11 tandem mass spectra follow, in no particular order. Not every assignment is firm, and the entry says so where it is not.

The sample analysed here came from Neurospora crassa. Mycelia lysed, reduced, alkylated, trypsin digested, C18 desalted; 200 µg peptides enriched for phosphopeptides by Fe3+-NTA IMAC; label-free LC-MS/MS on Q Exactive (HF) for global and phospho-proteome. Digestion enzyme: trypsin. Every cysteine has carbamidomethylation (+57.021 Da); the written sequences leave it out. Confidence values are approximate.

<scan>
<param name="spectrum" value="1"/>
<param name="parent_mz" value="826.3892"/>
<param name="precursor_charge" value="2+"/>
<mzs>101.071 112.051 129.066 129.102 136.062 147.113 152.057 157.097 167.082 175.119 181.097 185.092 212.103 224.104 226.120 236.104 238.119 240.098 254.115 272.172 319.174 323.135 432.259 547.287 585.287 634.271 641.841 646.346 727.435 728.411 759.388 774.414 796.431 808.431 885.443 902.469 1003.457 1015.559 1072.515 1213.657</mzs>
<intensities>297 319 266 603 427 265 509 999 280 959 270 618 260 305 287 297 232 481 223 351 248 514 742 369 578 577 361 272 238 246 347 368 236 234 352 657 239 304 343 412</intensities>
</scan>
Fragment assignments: {"imm Q": 101.071, "a(2)": 157.097, "b(2)-18": 167.082, "y(1)": 175.119, "b(2)": 185.092, "b(3)-18": 254.115, "y(3)": 319.174, "y(4)": 432.259, "y(5)": 547.287, "y(12)-98^2": 641.841, "y(6)": 646.346, "y(7)": 774.414, "y(8)-17": 885.443, "y(8)": 902.469, "y(9)": 1015.559, "y(11)": 1213.657}
Candidate: SPSS[Phospho]PTIQQVDLSGR
ID confidence: leaning, 80%
Other candidates: S[Phospho]PSSPTIQQVDLSGR - doubtful, 10%; SPS[Phospho]SPTIQQVDLSGR - doubtful, 10%
These differ only in where the modification sits.
Protein match: Helicase-like protein (NCU09097, Q7SFQ3)
Organism: Neurospora crassa
Observed mass: 1650.764 Da

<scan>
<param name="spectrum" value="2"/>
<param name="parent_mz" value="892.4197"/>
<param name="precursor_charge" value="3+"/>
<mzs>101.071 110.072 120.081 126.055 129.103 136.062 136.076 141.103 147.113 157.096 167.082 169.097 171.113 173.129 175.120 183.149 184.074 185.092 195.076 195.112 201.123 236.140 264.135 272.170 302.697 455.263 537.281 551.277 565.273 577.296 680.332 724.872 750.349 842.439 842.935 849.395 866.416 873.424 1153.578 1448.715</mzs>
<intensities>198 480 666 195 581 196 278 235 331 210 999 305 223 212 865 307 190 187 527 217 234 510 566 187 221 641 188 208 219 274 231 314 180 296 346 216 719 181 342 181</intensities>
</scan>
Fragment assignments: {"imm Q": 101.071, "imm H": 110.072, "y(1)-18": 129.103, "y(1)": 147.113, "a(2)": 173.129, "b(2)": 201.123, "b(5)": 537.281, "b(12)-98^2": 565.273, "y(11)^2": 577.296, "y(14)^2": 724.872, "b(9)-17": 849.395, "b(9)": 866.416, "y(11)": 1153.578, "y(14)": 1448.715}
Candidate: LSAHQSNGAPS[Phospho]PPPTPACSGHQLGVK
ID confidence: tentative, 60%
Other candidates: anything else - tentative, 40%
Observed mass: 2674.237 Da

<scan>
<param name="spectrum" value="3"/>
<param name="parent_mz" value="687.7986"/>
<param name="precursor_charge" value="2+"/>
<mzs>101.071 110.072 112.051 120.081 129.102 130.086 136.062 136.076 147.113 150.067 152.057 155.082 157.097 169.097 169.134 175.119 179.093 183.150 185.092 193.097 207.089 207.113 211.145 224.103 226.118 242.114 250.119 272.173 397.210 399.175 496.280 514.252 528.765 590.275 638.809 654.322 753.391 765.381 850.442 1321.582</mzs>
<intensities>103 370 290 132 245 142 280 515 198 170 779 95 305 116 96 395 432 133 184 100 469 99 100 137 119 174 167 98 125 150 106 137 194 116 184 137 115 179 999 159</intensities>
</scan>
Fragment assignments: {"imm Q": 101.071, "imm H": 110.072, "imm Y": 136.076, "y(1)": 175.119, "a(2)": 193.097, "y(9)-98^2": 528.765, "p-98^2": 638.809, "y(5)": 654.322, "y(6)": 753.391, "y(7)": 850.442}
Candidate: GYS[Phospho]HPVQTYSR
ID confidence: confident, 98%
Precursor error: +4.4 ppm
Protein match: Protein ssh4 (ssh4, Q96UB6)
Organism: Neurospora crassa
Observed mass: 1373.583 Da
Residues the ladder does not order: G1-H4, Q7-S10

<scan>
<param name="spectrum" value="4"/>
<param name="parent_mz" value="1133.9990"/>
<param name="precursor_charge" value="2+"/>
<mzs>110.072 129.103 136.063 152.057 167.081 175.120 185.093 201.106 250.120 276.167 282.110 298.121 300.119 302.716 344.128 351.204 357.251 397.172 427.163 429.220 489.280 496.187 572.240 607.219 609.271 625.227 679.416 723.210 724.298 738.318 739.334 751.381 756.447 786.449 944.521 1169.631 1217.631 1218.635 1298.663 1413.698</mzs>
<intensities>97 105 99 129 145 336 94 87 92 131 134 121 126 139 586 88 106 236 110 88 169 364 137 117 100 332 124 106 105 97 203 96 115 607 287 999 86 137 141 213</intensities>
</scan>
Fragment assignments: {"int PS-18": 167.081, "y(1)": 175.120, "int PS": 185.093, "y(2)": 276.167, "b(3)-98": 300.119, "int PMD": 344.128, "b(4)-98": 397.172, "y(4)": 489.280, "int PMDID": 572.240, "b(6)-18": 723.210, "y(7)": 786.449, "y(9)": 944.521, "y(12)": 1169.631, "y(13)": 1298.663, "y(14)": 1413.698}
Candidate: [Acetyl]-SST[Phospho]PMDIDEPGAGTPSLNVTR
ID confidence: leaning, 70%
Other candidates: [Acetyl]-SS[Phospho]TPMDIDEPGAGTPSLNVTR - doubtful, 15%; [Acetyl]-S[Phospho]STPMDIDEPGAGTPSLNVTR - doubtful, 10%
These differ only in where the modification sits.
Protein match: WD repeat containing protein 82 (NCU07885, Q7SB08)
Organism: Neurospora crassa
Observed mass: 2265.983 Da

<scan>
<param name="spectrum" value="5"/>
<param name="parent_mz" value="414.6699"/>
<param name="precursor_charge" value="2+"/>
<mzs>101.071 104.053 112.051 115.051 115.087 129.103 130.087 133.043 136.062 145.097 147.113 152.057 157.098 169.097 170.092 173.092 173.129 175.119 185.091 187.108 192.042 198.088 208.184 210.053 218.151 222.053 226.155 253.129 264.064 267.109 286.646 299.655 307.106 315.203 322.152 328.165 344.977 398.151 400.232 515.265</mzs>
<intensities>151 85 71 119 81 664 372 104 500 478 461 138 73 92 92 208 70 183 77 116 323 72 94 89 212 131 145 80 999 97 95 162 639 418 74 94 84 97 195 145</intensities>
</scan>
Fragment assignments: {"imm M": 104.053, "b(2)": 115.051, "y(1)-18": 129.103, "y(1)-17": 130.087, "y(1)": 147.113, "b(3)-18": 198.088, "y(2)": 218.151, "y(3)": 315.203, "y(5)-98": 515.265}
Candidate: GGTS[Phospho]MPAK
ID confidence: fairly confident, 90%
Other candidates: GGT[Phospho]SMPAK - doubtful, 10%
These differ only in where the modification sits.
Precursor error: +0.5 ppm
Protein match: HLH transcription factor (NCU02724, V5IQI9)
Organism: Neurospora crassa
Observed mass: 827.325 Da
Residues the ladder does not order: T3-M5

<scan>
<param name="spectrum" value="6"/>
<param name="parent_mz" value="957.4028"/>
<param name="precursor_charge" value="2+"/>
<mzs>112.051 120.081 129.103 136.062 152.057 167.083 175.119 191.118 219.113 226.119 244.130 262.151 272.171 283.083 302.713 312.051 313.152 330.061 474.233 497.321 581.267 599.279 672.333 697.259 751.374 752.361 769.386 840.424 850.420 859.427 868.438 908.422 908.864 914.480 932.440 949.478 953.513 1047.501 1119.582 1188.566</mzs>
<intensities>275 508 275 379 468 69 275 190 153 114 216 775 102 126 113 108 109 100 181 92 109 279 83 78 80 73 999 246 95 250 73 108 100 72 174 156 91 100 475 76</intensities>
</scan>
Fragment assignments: {"y(1)": 175.119, "b(2)-18": 226.119, "b(2)": 244.130, "y(2)": 262.151, "b(3)-18": 313.152, "y(4)": 474.233, "b(7)-98": 599.279, "y(6)": 672.333, "b(7)": 697.259, "y(7)-18": 751.374, "y(7)-17": 752.361, "y(7)": 769.386, "y(8)": 840.424, "p-98^2": 908.422, "y(9)": 953.513, "y(11)-98": 1119.582}
Candidate: KDST[Phospho]GGAPS[Phospho]IAPPTPDSR
ID confidence: tentative, 60%
Other candidates: KDS[Phospho]TGGAPS[Phospho]IAPPTPDSR - tentative, 40%
These differ only in where the modification sits.
Protein match: Calcium-transporting ATPase (nca-2, Q1K6I5)
Organism: Neurospora crassa
Observed mass: 1912.791 Da

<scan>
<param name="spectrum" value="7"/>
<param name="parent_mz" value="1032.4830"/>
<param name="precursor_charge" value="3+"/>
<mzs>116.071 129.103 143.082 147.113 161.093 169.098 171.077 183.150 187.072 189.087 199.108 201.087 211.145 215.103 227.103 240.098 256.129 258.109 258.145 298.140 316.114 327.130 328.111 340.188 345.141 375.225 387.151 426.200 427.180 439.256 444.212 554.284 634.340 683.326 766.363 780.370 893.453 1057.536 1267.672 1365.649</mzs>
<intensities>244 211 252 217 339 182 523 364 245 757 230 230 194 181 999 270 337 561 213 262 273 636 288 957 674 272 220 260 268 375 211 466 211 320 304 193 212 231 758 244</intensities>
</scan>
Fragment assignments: {"y(1)-18": 129.103, "y(1)": 147.113, "a(2)": 161.093, "b(2)-18": 171.077, "b(2)": 189.087, "b(3)-18": 258.109, "y(2)-18": 258.145, "int EAP": 298.140, "int DAE": 316.114, "int PEI": 340.188, "b(4)-18": 345.141, "y(3)": 375.225, "int DAEA": 387.151, "int EAPE": 427.180, "int PEIV": 439.256, "b(5)-18": 444.212, "int PEIVD": 554.284, "y(11)-98^2": 634.340, "y(11)^2": 683.326, "y(9)-98": 1057.536, "y(11)-98": 1267.672, "y(11)": 1365.649}
Candidate: STSSVDAEAPEIVDETVPLSES[Phospho]FHIVEK
ID confidence: doubtful, 35%
Other candidates: STSSVDAEAPEIVDETVPLS[Phospho]ESFHIVEK - doubtful, 25%; anything else - tentative, 40%
These differ only in where the modification sits.
Observed mass: 3094.427 Da

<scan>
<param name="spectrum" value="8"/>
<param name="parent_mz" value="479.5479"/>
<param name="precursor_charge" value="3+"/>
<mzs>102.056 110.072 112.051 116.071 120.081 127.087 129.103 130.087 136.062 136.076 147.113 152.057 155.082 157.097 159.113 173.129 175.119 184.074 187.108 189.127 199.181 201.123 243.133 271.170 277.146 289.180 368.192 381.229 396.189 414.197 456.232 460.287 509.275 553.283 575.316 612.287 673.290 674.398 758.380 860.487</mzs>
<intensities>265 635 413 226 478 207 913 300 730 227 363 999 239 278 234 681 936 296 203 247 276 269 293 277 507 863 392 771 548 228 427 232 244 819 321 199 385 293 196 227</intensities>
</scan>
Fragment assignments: {"imm H": 110.072, "y(1)": 175.119, "y(5)^2": 277.146, "y(4)": 456.232, "y(5)": 553.283, "b(7)-98": 673.290}
Candidate: SRSDS[Phospho]TGLPGSHR
ID confidence: doubtful, 30%
Other candidates: S[Phospho]RSDSTGLPGSHR - doubtful, 25%; SRSDST[Phospho]GLPGSHR - doubtful, 15%; SRS[Phospho]DSTGLPGSHR - doubtful, 15%
These differ only in where the modification sits.
Protein match: Vacuolar membrane PQ loop repeat protein (gpr-6, Q1K6E4)
Organism: Neurospora crassa
Observed mass: 1435.622 Da

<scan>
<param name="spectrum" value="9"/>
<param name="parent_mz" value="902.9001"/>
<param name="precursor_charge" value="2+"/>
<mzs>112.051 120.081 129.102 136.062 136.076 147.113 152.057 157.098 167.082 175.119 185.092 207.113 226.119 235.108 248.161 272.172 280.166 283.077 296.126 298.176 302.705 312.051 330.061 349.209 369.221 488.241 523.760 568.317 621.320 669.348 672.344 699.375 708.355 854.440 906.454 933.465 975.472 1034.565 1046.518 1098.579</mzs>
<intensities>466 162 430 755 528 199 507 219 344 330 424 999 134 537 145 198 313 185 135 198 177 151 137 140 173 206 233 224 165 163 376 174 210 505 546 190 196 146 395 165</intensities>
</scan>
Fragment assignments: {"y(1)-18": 129.102, "imm Y": 136.076, "y(1)": 147.113, "int PS-28": 157.098, "int PS-18": 167.082, "int PS": 185.092, "a(2)": 207.113, "b(2)": 235.108, "y(2)": 248.161, "int PSL-18": 280.166, "int PSL": 298.176, "y(3)": 349.209, "y(10)-98^2": 488.241, "y(11)-98^2": 523.760, "y(6)": 621.320, "y(14)-98^2": 672.344, "y(7)": 708.355, "y(9)": 906.454, "y(10)-98": 975.472, "y(11)-98": 1046.518}
Candidate: AYEPSLAS[Phospho]PTSGSQTTK
ID confidence: confident, 99%
Precursor error: -4.0 ppm
Protein match: Uncharacterized protein (NCU04732, Q7S6H3)
Organism: Neurospora crassa
Observed mass: 1803.786 Da
Residues the ladder does not order: A1-Y2, E3-S8, P9-T10, G12-Q14

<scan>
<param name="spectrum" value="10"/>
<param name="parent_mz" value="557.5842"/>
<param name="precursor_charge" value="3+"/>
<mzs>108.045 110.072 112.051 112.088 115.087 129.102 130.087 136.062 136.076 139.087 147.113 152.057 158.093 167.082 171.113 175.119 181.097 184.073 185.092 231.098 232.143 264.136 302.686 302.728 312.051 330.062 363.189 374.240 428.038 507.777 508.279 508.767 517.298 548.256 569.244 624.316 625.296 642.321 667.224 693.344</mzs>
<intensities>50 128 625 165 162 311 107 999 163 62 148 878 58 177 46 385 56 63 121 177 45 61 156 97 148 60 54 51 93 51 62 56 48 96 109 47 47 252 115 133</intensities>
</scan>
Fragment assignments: {"imm R-17": 112.088, "y(1)-18": 129.102, "y(1)-17": 130.087, "y(1)": 147.113, "y(3)": 363.189, "b(5)-98": 569.244, "b(5)": 667.224, "y(6)": 693.344}
Candidate: RNS[Phospho]DNPTITTQTDK
ID confidence: fairly confident, 85%
Other candidates: RNSDNPT[Phospho]ITTQTDK - doubtful, 5%
These differ only in where the modification sits.
Precursor error: -0.1 ppm
Protein match: Cep57 centrosome microtubule-binding domain-containing protein (NCU03225, Q7SGU4)
Organism: Neurospora crassa
Observed mass: 1669.731 Da
Residues the ladder does not order: R1-N5, P6-I8, T9-Q11, T12-D13

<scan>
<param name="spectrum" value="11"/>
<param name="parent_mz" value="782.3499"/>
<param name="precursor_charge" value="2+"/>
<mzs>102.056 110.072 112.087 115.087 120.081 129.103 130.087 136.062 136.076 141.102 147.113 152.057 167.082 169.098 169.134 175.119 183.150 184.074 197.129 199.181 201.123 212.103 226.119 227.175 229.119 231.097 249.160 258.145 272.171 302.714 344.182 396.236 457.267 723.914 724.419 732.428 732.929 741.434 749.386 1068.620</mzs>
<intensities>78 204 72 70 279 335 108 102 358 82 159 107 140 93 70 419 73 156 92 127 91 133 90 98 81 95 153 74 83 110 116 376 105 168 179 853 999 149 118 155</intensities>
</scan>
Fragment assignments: {"imm E": 102.056, "imm F": 120.081, "y(1)-18": 129.103, "y(1)-17": 130.087, "imm Y": 136.076, "y(1)": 147.113, "a(2)": 249.160}
Candidate: LYDS[Phospho]PGELSFLDK
ID confidence: tentative, 50%
Other candidates: LYDSPGELS[Phospho]FLDK - doubtful, 10%; anything else - tentative, 40%
These differ only in where the modification sits.
Observed mass: 1562.685 Da